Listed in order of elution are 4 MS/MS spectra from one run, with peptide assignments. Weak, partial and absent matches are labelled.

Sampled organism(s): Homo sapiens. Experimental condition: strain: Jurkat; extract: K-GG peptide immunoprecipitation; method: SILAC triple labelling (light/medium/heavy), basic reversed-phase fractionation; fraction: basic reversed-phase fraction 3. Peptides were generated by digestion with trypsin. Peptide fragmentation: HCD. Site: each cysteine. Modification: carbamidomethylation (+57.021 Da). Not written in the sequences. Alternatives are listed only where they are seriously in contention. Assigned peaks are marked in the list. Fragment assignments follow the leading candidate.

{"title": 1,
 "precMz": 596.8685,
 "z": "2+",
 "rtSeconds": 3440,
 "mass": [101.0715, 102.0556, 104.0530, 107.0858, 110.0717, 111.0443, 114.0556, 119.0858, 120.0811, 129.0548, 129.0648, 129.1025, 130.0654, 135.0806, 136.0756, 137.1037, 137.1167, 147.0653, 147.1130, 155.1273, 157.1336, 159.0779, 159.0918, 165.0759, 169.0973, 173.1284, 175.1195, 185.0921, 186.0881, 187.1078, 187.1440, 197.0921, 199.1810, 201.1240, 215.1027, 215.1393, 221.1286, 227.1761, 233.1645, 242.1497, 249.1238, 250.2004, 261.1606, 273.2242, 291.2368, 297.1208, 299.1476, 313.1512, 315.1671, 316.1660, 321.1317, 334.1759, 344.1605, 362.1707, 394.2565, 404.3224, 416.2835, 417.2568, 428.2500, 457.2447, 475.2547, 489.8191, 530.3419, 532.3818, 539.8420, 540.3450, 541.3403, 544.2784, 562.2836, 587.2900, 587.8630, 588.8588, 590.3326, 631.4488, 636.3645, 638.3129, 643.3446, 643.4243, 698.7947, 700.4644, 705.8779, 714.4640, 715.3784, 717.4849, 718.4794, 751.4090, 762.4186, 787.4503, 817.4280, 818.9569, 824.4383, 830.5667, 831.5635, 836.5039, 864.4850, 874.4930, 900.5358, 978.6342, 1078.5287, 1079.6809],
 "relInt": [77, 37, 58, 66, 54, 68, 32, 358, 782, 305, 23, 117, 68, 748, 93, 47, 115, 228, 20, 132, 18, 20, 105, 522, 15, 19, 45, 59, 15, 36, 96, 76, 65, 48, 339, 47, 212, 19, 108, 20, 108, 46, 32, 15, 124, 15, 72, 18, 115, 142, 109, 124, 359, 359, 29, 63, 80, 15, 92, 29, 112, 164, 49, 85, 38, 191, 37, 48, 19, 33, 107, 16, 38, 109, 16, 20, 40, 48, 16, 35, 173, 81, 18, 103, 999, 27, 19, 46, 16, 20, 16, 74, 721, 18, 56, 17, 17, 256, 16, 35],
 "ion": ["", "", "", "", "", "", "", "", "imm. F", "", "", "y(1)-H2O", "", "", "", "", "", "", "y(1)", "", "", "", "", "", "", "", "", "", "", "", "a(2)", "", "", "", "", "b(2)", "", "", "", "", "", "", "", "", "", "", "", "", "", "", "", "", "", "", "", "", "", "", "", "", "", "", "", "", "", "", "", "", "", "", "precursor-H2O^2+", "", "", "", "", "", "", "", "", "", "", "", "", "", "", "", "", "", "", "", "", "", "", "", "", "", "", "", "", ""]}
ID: LTFLRSLKSK
Confidence in the match: 30%

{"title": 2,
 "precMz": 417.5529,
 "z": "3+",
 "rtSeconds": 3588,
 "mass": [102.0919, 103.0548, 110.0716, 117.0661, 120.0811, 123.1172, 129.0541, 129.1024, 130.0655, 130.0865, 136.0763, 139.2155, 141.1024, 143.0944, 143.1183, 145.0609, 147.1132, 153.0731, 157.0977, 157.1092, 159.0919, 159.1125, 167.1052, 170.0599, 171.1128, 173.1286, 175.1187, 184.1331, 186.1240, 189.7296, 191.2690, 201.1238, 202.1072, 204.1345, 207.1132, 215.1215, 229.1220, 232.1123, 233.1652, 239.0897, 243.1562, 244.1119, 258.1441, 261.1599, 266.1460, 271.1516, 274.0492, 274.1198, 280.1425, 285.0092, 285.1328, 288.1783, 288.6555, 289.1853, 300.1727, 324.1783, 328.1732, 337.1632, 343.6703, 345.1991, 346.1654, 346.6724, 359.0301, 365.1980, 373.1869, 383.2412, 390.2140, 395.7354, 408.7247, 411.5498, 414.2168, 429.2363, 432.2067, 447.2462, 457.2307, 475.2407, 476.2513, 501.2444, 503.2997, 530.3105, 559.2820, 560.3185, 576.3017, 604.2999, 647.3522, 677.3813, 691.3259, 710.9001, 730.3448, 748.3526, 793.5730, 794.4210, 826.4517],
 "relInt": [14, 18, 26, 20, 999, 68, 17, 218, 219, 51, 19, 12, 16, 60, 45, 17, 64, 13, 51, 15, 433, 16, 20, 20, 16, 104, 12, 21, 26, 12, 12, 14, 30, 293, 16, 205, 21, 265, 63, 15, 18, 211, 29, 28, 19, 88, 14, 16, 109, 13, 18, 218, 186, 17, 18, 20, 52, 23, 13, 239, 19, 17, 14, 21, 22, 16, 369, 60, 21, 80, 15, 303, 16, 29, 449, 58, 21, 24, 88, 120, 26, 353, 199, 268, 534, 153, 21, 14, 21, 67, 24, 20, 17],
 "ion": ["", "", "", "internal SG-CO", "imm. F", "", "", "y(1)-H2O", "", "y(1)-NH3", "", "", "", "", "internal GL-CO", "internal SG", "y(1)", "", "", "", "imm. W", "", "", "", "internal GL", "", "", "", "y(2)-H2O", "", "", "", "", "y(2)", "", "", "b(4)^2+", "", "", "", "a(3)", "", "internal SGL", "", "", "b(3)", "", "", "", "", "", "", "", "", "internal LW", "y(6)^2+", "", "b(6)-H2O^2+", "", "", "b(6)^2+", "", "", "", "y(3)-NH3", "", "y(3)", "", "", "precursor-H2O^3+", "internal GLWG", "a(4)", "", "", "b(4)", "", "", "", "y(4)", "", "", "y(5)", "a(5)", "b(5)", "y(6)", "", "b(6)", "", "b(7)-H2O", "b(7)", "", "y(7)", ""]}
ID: RGGWFSGLWGK
Confidence in the match: 99%
Cleavages seen: 8 of 10

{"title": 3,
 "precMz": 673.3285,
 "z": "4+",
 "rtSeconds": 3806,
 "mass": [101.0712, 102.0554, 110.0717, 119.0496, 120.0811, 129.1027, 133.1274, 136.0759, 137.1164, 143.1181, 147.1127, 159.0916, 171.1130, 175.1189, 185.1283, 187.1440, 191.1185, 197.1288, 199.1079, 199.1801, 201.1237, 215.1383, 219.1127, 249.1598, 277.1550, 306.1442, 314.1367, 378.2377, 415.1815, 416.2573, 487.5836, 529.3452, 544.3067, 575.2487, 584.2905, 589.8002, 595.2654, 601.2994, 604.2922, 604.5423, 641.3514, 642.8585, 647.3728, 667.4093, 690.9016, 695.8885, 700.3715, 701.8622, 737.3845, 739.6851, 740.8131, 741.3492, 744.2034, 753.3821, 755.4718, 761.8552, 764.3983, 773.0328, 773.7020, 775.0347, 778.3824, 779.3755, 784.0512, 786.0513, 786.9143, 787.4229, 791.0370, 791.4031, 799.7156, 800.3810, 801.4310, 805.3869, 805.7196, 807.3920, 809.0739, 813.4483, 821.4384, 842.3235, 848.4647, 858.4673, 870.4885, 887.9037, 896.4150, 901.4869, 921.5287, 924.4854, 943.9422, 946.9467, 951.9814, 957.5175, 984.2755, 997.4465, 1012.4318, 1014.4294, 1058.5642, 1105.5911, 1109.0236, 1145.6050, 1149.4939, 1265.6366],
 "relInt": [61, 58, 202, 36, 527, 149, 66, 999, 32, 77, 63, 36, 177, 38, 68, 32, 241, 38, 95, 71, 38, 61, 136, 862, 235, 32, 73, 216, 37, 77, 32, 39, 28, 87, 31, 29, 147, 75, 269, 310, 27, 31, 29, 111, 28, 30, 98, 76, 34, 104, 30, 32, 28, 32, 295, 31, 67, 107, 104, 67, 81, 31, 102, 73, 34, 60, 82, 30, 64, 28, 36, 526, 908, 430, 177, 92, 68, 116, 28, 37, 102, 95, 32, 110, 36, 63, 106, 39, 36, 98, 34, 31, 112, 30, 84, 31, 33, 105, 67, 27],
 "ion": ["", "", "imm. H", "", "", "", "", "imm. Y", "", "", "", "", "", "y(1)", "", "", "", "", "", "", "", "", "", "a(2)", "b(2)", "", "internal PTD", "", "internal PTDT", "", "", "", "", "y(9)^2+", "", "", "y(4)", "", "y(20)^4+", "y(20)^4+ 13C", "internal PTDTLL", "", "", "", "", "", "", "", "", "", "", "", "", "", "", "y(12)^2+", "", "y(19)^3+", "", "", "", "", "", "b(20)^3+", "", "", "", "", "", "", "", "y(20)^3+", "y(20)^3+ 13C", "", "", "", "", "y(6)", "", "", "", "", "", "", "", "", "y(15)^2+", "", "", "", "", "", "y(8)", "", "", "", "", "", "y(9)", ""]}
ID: YLPTDTLLNHM(+15.99)LIHGLSCPYCR
Confidence in the match: 90%
Cleavages seen: 10 of 21

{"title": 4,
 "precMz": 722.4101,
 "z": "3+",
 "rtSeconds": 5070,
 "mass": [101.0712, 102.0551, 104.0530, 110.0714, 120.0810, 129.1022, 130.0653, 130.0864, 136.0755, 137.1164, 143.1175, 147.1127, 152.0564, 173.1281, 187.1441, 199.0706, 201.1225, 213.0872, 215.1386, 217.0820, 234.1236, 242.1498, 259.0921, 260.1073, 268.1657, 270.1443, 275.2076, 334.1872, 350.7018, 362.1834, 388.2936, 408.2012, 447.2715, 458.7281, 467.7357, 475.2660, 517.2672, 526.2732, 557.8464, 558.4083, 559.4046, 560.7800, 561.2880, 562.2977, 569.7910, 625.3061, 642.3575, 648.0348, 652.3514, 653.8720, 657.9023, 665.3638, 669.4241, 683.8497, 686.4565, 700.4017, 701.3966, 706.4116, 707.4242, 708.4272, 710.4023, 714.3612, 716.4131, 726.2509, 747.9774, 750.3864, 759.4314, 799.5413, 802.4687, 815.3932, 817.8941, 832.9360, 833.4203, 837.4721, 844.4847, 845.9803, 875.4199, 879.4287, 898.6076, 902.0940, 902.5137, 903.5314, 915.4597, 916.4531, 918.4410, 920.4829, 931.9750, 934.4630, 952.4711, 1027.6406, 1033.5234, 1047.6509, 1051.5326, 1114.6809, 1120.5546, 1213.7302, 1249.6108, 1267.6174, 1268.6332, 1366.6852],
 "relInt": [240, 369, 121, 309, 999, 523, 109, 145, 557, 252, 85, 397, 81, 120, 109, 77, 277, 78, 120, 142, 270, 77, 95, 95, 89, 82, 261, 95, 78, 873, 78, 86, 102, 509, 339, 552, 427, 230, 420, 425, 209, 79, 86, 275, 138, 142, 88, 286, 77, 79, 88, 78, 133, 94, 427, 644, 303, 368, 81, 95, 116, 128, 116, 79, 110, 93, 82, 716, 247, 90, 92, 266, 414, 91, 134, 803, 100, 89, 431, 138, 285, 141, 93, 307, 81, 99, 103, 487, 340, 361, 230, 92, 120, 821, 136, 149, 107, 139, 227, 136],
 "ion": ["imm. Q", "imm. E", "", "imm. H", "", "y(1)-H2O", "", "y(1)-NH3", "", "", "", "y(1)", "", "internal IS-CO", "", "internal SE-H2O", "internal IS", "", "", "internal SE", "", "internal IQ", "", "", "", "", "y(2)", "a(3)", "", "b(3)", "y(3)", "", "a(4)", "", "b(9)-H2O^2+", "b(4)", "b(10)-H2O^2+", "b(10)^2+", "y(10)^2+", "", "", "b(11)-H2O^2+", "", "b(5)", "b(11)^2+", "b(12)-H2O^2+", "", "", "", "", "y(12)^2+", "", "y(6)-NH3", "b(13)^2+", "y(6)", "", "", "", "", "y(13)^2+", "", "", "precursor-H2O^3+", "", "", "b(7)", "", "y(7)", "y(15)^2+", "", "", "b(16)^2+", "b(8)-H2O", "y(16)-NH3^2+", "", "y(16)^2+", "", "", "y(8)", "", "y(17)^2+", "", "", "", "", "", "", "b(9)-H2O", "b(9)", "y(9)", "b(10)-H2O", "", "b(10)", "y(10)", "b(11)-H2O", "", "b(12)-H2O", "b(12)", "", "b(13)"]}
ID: (-17.03)-QLHISSTTTVSEVIQGLLKK
Confidence in the match: 99%
Cleavages seen: 15 of 19